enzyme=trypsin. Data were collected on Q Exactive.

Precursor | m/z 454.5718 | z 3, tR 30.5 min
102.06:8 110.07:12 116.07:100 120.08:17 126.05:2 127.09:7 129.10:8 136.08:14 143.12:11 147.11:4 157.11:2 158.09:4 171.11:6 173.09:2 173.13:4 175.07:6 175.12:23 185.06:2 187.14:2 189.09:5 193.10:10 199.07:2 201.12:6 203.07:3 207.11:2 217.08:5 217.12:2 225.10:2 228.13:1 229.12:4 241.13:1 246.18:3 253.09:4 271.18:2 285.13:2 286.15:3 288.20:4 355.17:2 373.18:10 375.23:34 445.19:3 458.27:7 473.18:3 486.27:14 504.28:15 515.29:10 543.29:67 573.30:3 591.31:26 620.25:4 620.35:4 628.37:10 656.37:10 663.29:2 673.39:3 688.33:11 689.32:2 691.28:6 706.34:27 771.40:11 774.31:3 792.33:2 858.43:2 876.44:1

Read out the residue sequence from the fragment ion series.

Precursor neutral mass is 1360.694 Da (m/z 454.5718, charge state 3+).

Here is the y series, read from the C-terminus and starting from water plus a proton (19.018):
y1 175.12: +156.10 = R
y2 288.20: +113.08 = L/I
y3 375.23: +87.03 = S
y4 504.28: +129.05 = E
y5 591.31: +87.03 = S
y6 706.34: +115.03 = D
y8 876.44: +170.10 = maybe A + V, or G + L/I; order not shown
Last y ion to MH+: 485.26 = a gap that this step does not resolve

b ions in order from the N-terminus, measured from a proton (1.007):
b2 286.15: +285.14 = maybe E + R, or V + W; order not shown
b3 373.18: +87.03 = S
b4 486.27: +113.09 = L/I
b5 543.29: +57.02 = G
b6 656.37: +113.08 = L/I
b7 771.40: +115.03 = D
b8 858.43: +87.03 = S

Putting the steps together: <gap 285.14>SLGLDSESLR. This is not a full sequence. Any L could be I.

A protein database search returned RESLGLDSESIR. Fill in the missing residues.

Gap 285.14 -> RE (285.144)
Calculated mass 1360.695 Da; observed 1360.694 Da.

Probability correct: 99%
Peak assignments: immonium E = 102.06; int(LG-CO) = 143.12; y1-H2O = 157.11; y1-NH3 = 158.09; int(LG) = 171.11; int(SL-CO) = 173.13; int(DS-CO) = 175.07; y1 = 175.12; int(DS-H2O) = 185.06; int(ES-CO) = 189.09; int(ES-H2O) = 199.07; int(SL) = 201.12; int(DS) = 203.07; int(ES) = 217.08; int(LD) = 229.12; y2-NH3 = 271.18; b2 = 286.15; y2 = 288.20; b3-H2O = 355.17; b3 = 373.18; y3 = 375.23; a4 = 458.27; b4 = 486.27; y4 = 504.28; a5 = 515.29; b5 = 543.29; y5-H2O = 573.30; y5 = 591.31; a6 = 628.37; b6 = 656.37; y6-H2O = 688.33; y6 = 706.34; b7 = 771.40; b8 = 858.43; y8 = 876.44